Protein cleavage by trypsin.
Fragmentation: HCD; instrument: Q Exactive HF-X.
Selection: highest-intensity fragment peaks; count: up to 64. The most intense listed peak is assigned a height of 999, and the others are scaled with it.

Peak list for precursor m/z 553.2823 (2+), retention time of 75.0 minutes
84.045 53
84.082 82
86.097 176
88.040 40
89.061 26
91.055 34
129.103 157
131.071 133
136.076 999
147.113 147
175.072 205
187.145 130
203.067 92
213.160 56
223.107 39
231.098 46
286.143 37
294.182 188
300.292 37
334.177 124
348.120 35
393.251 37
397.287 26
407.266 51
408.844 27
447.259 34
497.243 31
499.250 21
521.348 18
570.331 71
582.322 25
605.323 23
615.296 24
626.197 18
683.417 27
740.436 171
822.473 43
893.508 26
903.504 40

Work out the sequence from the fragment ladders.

Converting the precursor at m/z 553.2823 (2+) to neutral mass gives 1104.550 Da.

y ladder (C-terminus first), start = water + proton (19.018):
y1 147.113: +128.095 = K
y2 294.182: +147.069 = F
y3 407.266: +113.084 = L/I
y4 570.331: +163.065 = Y
y5 683.417: +113.086 = L/I
y6 740.436: +57.019 = G
y7 903.504: +163.068 = Y
Last y ion to MH+: 202.05 = perhaps D + S (order unknown)

Reading, N- to C-terminus: (202.05 Da)YGLYLFK (unresolved stretches are given as masses). Each L may be isoleucine.

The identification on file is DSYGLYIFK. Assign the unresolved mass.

- DS: calculated 202.059, observed 202.05
Total: 1104.549 Da calculated, 1104.550 Da from the precursor.

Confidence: firm, 99%
Interpreted peaks: imm. K-NH3 = 84.082, imm. L/I = 86.097, a1+ = 88.040, y1-H2O+ = 129.103, imm. Y = 136.076, y1+ = 147.113, a2+ = 175.072, b2+ = 203.067, y2+ = 294.182, internal YGL = 334.177, b3-H2O+ = 348.120, y3+ = 407.266, internal GLYI = 447.259, internal YGLY = 497.243, y4+ = 570.331, y5+ = 683.417, y6+ = 740.436, y7+ = 903.504